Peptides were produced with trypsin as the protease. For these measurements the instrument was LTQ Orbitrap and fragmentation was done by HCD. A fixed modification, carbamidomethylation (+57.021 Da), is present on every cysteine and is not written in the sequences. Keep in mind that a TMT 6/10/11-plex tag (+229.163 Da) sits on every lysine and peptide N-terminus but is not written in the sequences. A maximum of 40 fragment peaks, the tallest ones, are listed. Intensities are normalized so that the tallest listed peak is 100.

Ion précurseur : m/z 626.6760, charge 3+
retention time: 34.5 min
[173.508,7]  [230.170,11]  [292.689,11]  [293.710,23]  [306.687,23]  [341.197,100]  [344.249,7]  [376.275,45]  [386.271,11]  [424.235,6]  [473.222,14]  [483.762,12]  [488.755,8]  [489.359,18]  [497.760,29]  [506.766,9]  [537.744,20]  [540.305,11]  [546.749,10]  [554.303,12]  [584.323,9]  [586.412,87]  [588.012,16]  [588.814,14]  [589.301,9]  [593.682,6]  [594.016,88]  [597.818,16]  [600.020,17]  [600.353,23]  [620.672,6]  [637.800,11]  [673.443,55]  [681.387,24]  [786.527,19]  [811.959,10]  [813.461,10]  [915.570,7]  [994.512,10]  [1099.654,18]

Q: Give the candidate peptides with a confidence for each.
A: RPES(ph)PSEISPIK, probability 99%

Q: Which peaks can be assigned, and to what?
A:
b4-H3PO4^2	341.197
precursor-H3PO4^3	594.016
y3	586.412
y4	673.443
y1	376.275
b7-H3PO4^2	497.760
b4-H3PO4	681.387
y3^2	293.710
b3^2	306.687
b7-H2O^2	537.744
y5	786.527
y8	1099.654
y2	489.359
b9-H3PO4^2	597.818
b6-H2O^2	473.222
b8-H3PO4^2	554.303
intact tag	230.170
b1	386.271
b9-H2O^2	637.800
b7^2	546.749
b7-H3PO4	994.512
y6	915.570
precursor-H2O^3	620.672

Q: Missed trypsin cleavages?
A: It has none.

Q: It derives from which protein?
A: Wings apart-like protein homolog (WAPL, Q7Z5K2), residues 218 to 229.

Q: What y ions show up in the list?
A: y1, y2, y3, y4, y5, y6 and y8.